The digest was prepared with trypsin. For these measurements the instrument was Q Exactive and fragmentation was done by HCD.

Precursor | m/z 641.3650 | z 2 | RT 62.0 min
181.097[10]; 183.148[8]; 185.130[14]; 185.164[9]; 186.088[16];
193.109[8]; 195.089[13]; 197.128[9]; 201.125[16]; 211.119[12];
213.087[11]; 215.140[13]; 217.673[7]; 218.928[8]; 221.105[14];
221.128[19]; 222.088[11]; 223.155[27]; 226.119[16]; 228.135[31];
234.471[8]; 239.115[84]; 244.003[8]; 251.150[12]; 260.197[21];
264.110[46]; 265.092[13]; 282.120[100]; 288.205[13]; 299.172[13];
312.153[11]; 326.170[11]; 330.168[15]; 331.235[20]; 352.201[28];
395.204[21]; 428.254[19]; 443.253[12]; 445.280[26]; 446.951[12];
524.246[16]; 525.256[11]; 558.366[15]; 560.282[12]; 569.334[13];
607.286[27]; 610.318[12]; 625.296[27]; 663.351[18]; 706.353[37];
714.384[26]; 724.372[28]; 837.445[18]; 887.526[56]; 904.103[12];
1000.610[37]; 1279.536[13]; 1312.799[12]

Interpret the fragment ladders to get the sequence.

Precursor m/z = 641.3650, charge = 2+, neutral mass = 1280.715 Da.

y ladder as read from the C-terminus, with water plus a proton (19.018) as the base:
y2 260.197: +241.179 = a gap that may be K + L/I (this step gives no order)
y3 331.235: +71.038 = A
y4 445.280: +114.045 = N
y5 558.366: +113.086 = L/I
y ion 887.526: +329.160 = a gap (residues unknown)
y ion 1000.610: +113.084 = L/I
Subtract the last y ion from the whole peptide (MH+): 281.11 = a gap (residues unknown)

Take a proton (1.007) as the start and read the b series from the N-terminus:
b ion 282.120: +281.113 = a gap (residues unknown)
b ion 395.204: +113.084 = L/I
b ion 524.246: +129.042 = E
b ion 625.296: +101.050 = T
b ion 724.372: +99.076 = V
b ion 837.445: +113.073 = L/I

Sequence with mass gaps: <gap 281.113>LETVLNA<gap 241.179>. Mass does not tell L from I, so L stands for either.

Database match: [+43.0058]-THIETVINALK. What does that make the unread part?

[+43.0058]-TH accounts for the 281.113 gap (calc. 281.112).
LK accounts for the 241.179 gap (calc. 241.179).
The peptide's calculated mass is 1280.709 Da.

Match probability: 0.90
Fragment annotation: 260.20 is y2 | 331.24 is y3 | 445.28 is y4 | 558.37 is y5 | 887.53 is y8 | 1000.61 is y9 | 569.33 is y10 2+ | 282.12 is b2 | 395.20 is b3 | 524.25 is b4 | 625.30 is b5 | 724.37 is b6 | 837.45 is b7 | 428.25 is y4-NH3 | 264.11 is b2-H2O | 607.29 is b5-H2O | 706.35 is b6-H2O | 185.13 is int. AL | 186.09 is int. NA | 201.13 is int. TV | 223.16 is int. HI-CO | 228.14 is int. IN | 251.15 is int. HI | 299.17 is int. INA | 312.15 is int. ETV-H2O | 330.17 is int. ETV | 443.25 is int. IETV